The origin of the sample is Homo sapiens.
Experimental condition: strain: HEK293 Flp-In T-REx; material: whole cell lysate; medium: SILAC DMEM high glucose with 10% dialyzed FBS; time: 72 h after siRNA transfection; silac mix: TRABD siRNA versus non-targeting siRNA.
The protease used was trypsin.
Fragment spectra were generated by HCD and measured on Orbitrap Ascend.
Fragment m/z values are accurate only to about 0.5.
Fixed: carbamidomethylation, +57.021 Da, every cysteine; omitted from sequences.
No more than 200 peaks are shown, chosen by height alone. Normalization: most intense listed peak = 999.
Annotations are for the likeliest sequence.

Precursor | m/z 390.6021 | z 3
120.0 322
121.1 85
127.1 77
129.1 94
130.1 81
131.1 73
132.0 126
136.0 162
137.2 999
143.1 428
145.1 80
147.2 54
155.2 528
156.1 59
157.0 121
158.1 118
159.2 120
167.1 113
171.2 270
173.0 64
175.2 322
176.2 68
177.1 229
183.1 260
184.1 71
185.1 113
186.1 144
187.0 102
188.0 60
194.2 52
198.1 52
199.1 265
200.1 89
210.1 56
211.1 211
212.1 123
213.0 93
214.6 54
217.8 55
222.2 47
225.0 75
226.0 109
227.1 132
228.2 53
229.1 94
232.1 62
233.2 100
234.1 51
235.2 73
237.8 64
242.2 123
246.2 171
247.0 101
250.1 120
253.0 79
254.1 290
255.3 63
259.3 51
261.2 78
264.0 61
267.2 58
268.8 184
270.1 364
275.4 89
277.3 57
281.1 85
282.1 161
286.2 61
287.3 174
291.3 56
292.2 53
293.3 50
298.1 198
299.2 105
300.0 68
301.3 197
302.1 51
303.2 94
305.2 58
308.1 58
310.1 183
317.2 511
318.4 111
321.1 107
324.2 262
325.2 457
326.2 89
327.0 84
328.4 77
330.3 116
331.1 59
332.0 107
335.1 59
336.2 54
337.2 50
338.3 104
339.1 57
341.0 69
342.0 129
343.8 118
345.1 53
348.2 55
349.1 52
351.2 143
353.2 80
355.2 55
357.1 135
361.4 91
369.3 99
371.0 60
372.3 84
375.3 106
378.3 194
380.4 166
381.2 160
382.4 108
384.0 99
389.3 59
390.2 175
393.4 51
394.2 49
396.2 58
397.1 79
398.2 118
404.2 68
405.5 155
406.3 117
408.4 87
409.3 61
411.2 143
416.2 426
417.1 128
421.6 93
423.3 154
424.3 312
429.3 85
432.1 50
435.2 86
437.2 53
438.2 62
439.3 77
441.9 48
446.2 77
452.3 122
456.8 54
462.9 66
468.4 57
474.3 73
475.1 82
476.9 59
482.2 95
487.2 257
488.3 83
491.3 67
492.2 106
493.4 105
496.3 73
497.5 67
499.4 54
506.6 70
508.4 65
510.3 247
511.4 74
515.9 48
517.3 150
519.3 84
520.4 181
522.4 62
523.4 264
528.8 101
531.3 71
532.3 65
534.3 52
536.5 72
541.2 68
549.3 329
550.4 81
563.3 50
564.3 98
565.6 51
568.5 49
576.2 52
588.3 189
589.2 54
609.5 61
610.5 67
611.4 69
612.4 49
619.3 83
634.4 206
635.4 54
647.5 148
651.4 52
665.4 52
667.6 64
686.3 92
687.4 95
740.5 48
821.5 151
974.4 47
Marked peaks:
- y1-H2O, 137.2
- y1, 155.2
- b3++, 175.2
- a2, 222.2
- b2-NH3, 233.2
- y2, 254.1
- b6++, 324.2
- y3, 325.2
- y8++, 411.2
- b8++, 423.3
- y4, 424.3
- b5, 519.3
- y5, 523.4
- b6, 647.5
- y6, 651.4
- y8, 821.5
Candidate: LK(+8)VGLQVVAVK(+8)
Match confidence: almost certain, 99%
Other contenders: none
Modified residues: a heavy SILAC label on K2 and a heavy SILAC label on K11 | Calculated monoisotopic mass: 1168.7878 Da | Explained intensity: 18% | Cleavages seen: 7 of 10 | Source protein: 60 kDa heat shock protein, mitochondrial (HSPD1, P10809)